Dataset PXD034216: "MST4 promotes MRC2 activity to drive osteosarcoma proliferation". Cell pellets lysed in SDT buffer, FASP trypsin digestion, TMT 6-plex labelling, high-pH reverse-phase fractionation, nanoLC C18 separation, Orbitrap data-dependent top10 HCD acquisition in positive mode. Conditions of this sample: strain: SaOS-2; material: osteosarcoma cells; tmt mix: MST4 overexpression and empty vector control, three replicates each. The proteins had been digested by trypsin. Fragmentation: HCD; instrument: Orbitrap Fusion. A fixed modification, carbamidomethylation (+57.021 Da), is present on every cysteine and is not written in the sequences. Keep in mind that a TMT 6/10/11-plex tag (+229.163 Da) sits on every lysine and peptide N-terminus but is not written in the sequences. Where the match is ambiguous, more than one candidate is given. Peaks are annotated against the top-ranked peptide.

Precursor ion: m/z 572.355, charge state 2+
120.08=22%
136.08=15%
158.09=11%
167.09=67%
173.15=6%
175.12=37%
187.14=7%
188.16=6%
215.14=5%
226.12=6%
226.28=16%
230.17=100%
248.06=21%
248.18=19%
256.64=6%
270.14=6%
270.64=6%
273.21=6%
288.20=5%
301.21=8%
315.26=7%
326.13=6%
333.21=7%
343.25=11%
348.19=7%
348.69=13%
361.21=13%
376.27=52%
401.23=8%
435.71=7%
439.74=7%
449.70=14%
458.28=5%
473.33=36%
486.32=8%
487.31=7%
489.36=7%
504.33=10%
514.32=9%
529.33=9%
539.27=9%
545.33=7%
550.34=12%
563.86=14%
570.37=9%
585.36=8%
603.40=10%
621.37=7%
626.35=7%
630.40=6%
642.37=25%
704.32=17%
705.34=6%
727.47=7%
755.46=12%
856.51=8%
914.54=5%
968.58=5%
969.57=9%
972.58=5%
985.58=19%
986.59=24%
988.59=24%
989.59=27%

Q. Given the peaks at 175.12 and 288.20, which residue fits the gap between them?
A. A gap of 113.08 fits leucine or isoleucine (L/I), residue mass 113.08.

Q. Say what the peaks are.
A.
- y1, 175.12
- y2, 288.20
- y6, 630.40
- b2, 401.23
- b3, 514.32
- b4, 585.36
- b5, 642.37
- b6, 755.46
- b7, 856.51
- y1-NH3, 158.09
- a3, 486.32
- a6, 727.47
- cleaved tag, 230.17

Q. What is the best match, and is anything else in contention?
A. GNLAGLTLR - 0.99

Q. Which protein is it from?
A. Calsyntenin-1 (CLSTN1, O94985), residues 537 to 545.

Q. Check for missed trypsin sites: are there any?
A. None.

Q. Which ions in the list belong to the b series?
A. b2, b3, b4, b5, b6 and b7.

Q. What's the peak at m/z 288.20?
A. The peak at m/z 288.20 is assigned to y2, which represents the last 2 residues (LR), charge 1+.